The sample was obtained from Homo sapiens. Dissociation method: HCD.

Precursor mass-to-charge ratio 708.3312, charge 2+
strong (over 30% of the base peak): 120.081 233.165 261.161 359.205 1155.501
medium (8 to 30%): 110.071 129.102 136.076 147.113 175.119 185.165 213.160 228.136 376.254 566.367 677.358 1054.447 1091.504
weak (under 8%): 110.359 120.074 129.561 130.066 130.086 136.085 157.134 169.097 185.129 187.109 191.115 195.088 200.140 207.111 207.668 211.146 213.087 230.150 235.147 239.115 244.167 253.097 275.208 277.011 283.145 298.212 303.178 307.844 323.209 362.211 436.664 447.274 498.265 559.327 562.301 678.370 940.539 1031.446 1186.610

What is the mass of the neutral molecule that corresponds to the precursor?
That works out to 1414.648 Da: (m/z − 1.00728) × 2.

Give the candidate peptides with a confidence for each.
FITDM[+15.9949]DWDTKK
Estimated confidence: 0.99
Lower-ranked matches: none

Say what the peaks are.
  120.08 immonium F
  129.10 y1-H2O
  130.09 y1-NH3
  147.11 y1
  230.15 internal TK
  233.17 a2
  261.16 b2
  275.21 y2
  362.21 b3
  376.25 y3
  677.36 y5
  1054.45 y8
  1091.50 y9-CH4SO
  1155.50 y9